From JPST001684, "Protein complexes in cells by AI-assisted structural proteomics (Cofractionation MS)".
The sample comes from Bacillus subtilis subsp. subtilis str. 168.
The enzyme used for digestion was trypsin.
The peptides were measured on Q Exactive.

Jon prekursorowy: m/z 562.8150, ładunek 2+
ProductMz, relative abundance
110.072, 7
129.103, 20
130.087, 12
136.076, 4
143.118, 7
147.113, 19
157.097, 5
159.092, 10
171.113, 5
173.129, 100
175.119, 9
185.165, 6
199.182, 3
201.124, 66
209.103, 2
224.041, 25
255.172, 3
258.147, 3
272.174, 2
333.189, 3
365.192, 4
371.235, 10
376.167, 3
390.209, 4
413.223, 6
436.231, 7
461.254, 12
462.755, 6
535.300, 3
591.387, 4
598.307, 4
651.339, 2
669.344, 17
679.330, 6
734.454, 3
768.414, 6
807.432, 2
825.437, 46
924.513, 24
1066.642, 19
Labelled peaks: {"110.07": "imm. H", "129.10": "y1-H2O", "130.09": "y1-NH3", "143.12": "internal VA-CO", "147.11": "y1", "157.10": "internal VG", "159.09": "imm. W", "171.11": "internal VA", "173.13": "a2", "201.12": "b2", "209.10": "internal AH", "333.19": "y2", "365.19": "internal GVAH", "390.21": "y3", "413.22": "y8(2+)", "461.25": "y4", "462.76": "y9(2+)", "598.31": "y5", "669.34": "y6", "768.41": "y7", "825.44": "y8", "924.51": "y9"}
Candidate: SLVGVAHAGWK 99%
Molecular formula: C52H81N15O13 | Share of listed intensity explained: 77% | Backbone bonds with an ion: 9 of 10 | Protein match: Purine nucleoside phosphorylase YlmD (ylmD, O31726) | Location: 143-153 | Measured neutral mass: 1123.615 Da